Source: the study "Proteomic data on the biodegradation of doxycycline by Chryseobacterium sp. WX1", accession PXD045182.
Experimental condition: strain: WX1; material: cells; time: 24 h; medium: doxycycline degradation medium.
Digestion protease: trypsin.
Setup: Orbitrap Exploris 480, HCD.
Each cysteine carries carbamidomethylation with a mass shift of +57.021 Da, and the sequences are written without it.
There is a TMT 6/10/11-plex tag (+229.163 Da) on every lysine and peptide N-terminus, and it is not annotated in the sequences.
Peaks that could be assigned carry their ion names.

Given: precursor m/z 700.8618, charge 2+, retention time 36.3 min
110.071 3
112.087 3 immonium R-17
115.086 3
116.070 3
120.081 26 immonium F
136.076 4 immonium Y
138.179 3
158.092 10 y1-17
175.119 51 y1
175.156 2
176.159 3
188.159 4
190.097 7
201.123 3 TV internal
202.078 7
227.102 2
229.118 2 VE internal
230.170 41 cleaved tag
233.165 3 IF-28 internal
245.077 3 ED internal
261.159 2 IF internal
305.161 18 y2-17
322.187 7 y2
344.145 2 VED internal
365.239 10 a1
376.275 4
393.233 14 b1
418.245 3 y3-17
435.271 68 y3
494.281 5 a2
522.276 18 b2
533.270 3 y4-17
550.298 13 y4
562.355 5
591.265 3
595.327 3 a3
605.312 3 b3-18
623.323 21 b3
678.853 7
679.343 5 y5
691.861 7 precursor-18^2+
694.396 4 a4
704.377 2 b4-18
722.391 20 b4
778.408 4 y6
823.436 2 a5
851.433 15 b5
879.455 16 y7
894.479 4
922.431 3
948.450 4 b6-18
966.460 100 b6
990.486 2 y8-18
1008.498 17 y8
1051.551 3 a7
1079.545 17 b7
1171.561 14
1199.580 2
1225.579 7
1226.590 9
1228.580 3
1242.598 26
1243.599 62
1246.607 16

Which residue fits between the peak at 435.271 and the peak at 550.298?
Subtraction gives 115.027, which matches the residue mass of aspartate (D) (115.027).

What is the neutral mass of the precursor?
Subtract 1.00728 from the m/z and multiply the result by 2: 1399.709 Da.

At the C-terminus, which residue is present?
Arginine (R).

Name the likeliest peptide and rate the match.
YETVEDIFR - 0.90

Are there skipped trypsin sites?
None were missed.

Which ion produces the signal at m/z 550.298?
m/z 550.298 is y4: the last 4 residues (DIFR), charge 1+.

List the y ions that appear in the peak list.
y1, y2, y3, y4, y5, y6, y7 and y8.

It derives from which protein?
tRNA modification GTPase MnmE (mnmE, A0AAD0YS28, Chryseobacterium indologenes), residues 343 to 351.